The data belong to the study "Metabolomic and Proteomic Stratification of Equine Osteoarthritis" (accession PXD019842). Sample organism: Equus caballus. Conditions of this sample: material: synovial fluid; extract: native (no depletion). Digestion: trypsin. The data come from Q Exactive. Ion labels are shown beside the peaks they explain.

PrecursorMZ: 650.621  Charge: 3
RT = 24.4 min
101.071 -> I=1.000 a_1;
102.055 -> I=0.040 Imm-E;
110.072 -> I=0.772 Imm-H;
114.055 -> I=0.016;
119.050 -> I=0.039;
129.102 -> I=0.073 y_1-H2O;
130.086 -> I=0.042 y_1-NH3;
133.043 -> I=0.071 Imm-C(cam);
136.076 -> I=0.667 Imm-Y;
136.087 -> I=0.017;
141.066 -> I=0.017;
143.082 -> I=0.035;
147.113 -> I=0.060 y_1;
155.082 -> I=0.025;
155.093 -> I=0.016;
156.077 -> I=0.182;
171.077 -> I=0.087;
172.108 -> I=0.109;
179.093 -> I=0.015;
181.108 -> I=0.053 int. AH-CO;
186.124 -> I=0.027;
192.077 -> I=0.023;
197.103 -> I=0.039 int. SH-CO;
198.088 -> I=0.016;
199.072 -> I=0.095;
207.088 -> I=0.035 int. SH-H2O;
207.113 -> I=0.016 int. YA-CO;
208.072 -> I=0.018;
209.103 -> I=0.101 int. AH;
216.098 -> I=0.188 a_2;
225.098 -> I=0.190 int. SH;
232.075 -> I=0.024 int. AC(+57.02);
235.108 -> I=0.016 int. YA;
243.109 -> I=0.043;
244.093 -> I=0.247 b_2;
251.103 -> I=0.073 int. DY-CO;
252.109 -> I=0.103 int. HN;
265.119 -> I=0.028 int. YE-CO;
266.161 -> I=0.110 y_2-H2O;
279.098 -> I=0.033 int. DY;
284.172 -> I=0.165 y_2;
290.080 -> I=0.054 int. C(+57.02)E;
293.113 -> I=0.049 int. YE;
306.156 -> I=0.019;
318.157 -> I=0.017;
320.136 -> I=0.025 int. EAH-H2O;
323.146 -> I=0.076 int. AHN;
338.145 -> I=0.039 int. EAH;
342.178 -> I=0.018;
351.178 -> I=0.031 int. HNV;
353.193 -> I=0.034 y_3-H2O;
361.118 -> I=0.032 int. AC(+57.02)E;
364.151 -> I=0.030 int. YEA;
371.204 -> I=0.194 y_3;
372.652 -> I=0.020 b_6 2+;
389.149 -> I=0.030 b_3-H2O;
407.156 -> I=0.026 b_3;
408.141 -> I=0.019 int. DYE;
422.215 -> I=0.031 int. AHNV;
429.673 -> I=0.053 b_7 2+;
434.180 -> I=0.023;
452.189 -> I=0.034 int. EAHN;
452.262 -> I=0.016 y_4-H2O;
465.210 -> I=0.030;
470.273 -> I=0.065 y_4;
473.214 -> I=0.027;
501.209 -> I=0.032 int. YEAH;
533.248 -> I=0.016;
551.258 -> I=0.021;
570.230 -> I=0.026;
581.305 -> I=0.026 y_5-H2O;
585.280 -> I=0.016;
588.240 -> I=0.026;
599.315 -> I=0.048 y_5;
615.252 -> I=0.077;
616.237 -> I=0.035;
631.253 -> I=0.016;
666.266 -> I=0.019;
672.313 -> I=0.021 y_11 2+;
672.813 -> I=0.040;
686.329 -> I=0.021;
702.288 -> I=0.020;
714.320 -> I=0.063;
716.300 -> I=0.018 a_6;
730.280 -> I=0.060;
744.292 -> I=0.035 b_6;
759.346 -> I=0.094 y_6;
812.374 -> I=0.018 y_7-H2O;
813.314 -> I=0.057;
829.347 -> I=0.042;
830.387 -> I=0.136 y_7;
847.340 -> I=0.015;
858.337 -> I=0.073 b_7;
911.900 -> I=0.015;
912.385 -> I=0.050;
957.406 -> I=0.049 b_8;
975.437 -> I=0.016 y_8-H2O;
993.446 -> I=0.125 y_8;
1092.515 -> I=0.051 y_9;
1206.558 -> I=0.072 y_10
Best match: (+57.02)-ADYEAHNVYAC(+57.02)EVSHK
Reliability: 65%
Also possible: AD(+57.02)YEAHNVYAC(+57.02)EVSHK (10%)
Same sequence; the site is what is uncertain.
Neutral mass: 1948.841 Da